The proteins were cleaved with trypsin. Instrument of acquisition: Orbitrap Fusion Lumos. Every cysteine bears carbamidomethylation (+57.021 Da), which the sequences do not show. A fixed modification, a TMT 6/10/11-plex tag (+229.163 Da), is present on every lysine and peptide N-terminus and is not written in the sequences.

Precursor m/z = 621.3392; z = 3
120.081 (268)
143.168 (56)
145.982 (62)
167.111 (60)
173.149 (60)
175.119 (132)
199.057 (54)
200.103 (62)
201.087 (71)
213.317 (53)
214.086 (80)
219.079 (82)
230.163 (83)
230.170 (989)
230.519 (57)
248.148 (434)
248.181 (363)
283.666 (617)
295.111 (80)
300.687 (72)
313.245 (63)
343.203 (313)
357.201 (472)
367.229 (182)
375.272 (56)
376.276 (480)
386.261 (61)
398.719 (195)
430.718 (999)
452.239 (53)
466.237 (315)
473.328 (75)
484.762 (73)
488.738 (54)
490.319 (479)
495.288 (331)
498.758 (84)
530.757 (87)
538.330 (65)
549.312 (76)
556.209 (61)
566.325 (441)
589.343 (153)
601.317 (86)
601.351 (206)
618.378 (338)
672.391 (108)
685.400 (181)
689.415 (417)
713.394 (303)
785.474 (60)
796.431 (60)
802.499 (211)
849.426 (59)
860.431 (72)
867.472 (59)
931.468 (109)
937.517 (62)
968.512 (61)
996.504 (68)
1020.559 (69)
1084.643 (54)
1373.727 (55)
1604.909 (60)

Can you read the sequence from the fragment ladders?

In neutral form, the 3+ precursor at m/z 621.3392 has a mass of 1860.996 Da.

y ions, from the C-terminus, starting at water plus a proton (19.018):
y1 376.276: +357.258 = K(+229.16)
y2 490.319: +114.043 = N
y3 618.378: +128.059 = Q
y4 689.415: +71.037 = A
y5 802.499: +113.084 = L/I
End of the y ladder to MH+: 1059.50 = an unread stretch

b ions read from the N-terminal end; the starting point is a proton (1.007):
b1 367.229: +366.222 = H with the terminal +229.16
b2 495.288: +128.059 = Q
b3 566.325: +71.037 = A
b4 713.394: +147.069 = F
b5 860.431: +147.037 = M(+15.99)
b6 931.468: +71.037 = A

Between the cleavages of b 931.468 and y 802.499, by the precursor mass: 129.04 = E

The peptide matched here is HQAFM(ox)AELAQNK; its mass is calculated as 1860.992 Da. Note that the steps do not separate L from I.

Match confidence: 99%
Marked peaks:
* 376.28 = y1
* 490.32 = y2
* 618.38 = y3
* 689.42 = y4
* 802.50 = y5
* 367.23 = b1
* 495.29 = b2
* 248.15 = b2++
* 566.33 = b3
* 283.67 = b3++
* 713.39 = b4
* 357.20 = b4++
* 860.43 = b5
* 430.72 = b5++
* 931.47 = b6
* 466.24 = b6++
* 530.76 = b7++
* 601.35 = y3-NH3
* 672.39 = y4-NH3
* 785.47 = y5-NH3
* 796.43 = b5-CH4SO
* 867.47 = b6-CH4SO
* 996.50 = b7-CH4SO
* 538.33 = a3
* 685.40 = a4
* 200.10 = int. QA
* 201.09 = int. AE
* 219.08 = int. M(ox)A
* 295.11 = int. FM(ox)
* 120.08 = Imm-F
* 230.17 = intact tag